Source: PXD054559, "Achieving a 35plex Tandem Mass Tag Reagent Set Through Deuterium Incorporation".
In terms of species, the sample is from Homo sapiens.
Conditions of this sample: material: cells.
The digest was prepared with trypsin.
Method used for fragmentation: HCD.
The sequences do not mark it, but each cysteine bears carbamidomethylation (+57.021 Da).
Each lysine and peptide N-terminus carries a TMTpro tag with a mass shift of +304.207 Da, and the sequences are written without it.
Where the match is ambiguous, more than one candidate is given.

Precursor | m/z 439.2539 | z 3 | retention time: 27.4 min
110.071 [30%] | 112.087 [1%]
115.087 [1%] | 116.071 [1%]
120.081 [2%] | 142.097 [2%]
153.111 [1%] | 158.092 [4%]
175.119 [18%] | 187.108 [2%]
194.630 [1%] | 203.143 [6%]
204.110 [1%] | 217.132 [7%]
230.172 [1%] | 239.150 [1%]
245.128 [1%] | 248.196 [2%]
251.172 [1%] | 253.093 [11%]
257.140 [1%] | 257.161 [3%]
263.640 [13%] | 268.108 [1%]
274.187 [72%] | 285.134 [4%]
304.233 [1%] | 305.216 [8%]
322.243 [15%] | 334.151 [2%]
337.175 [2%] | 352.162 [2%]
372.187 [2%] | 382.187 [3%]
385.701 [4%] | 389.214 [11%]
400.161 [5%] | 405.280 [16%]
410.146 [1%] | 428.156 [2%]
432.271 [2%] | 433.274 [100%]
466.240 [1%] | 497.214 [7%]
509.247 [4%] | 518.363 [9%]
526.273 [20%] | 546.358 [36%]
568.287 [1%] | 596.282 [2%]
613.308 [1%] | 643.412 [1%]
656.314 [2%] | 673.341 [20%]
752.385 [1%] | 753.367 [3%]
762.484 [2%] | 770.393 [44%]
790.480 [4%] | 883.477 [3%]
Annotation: y1+ +R at 175.119, y2+ +V at 274.187, y3+ +D at 389.214, y4+ +H at 526.273, y4++ at 263.640, y5+ +F at 673.341, y5++ at 337.175, y6+ +P at 770.393, y6++ at 385.701, y7+ +I at 883.477, b1+ +Q at 433.274, b2+ +I at 546.358, b3+ +P at 643.412, b4+ +F at 790.480, y1-NH3+ at 158.092, y2-NH3+ at 257.161, y3-NH3+ at 372.187, y4-NH3+ at 509.247, y5-NH3+ at 656.314, y6-H2O+ at 752.385, y6-NH3+ at 753.367, a1+ at 405.280, a2+ at 518.363, a4+ at 762.484, int PF-CO at 217.132, int PF at 245.128, int HD at 253.093, int FH-CO at 257.140, int FH at 285.134, int HDV at 352.162, int PFH at 382.187, int FHD at 400.161, int PFHD at 497.214, int PFHDV at 596.282, imm(H) at 110.071, imm(R-NH3) at 112.087, imm(F) at 120.081, cleaved tag at 305.216
ID: QIPFHDVR - almost certain
Molecular formula: C54[13C]7H95N15[15N]2O15
Intensity explained: 91%
Source protein: Fragile X messenger ribonucleoprotein 1 (FMR1, Q06787)
Taxon: Homo sapiens
Observed mass: 1314.740 Da